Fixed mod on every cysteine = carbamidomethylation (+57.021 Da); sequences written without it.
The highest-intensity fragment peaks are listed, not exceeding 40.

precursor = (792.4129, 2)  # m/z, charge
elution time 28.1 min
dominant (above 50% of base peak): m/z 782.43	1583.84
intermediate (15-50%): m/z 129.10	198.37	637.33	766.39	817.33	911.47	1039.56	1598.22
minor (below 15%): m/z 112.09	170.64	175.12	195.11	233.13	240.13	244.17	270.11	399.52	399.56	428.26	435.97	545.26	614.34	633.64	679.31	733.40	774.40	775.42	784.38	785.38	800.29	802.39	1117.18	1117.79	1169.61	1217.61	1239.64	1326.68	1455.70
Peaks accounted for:
175.12,y1+
428.26,y4+
614.34,y5+
782.43,y7+
911.47,y8+
1039.56,y9+
1239.64,y11+
1326.68,y12+
545.26,b5+
802.39,b7+
240.13,b2-H2O+
784.38,b7-H2O+
774.40,a7+
112.09,Imm-R-NH3
Top hit: KESAEKEPAWGPVR (prob. 99%)
PTMs: none
Precursor error: +0.6 ppm
Intensity explained: 42%
Bonds covered: 8 of 13
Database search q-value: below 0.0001
Precursor neutral mass: 1582.811 Da
Order taken from the database: K1-E2, A4-E5, P8-A9, G11-V13

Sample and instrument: The specimen is from Schistosoma mansoni. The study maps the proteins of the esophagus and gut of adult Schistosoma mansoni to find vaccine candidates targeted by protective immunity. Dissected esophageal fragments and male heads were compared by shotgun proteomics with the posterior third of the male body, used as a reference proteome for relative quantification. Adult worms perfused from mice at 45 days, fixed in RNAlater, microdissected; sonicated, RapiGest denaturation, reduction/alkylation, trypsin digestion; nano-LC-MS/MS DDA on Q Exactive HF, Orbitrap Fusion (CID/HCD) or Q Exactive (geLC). enzyme=trypsin.